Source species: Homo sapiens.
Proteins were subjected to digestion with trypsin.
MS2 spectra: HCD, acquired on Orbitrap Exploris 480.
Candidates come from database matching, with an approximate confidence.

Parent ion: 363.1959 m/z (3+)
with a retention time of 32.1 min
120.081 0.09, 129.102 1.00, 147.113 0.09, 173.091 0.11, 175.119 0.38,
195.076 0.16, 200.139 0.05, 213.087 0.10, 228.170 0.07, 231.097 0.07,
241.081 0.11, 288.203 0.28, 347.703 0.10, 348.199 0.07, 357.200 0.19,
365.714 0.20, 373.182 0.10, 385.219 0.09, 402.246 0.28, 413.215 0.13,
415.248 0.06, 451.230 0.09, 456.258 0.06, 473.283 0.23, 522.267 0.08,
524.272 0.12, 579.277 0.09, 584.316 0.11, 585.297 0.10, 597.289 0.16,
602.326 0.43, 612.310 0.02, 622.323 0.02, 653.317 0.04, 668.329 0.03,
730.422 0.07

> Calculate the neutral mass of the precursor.
Using (m/z − 1.00728) × 3, the mass is 1086.566 Da.

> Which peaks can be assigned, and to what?
175.119 is y1, 228.170 is VK internal, 231.097 is a2, 241.081 is b2-H2O, 288.203 is y2, 365.714 is y6++, 385.219 is y3-NH3, 402.246 is y3, 415.248 is y7++, 456.258 is y4-NH3, 473.283 is y4, 584.316 is y5-H2O, 585.297 is y5-NH3, 597.289 is b5-H2O, 602.326 is y5, 668.329 is b6-H2O, 730.422 is y6

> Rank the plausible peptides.
EEVKEANIR, probability 0.99

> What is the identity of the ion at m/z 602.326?
That peak, m/z 602.326, is y5: the last 5 residues (EANIR), charge 1+.

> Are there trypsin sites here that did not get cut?
1, namely after K4.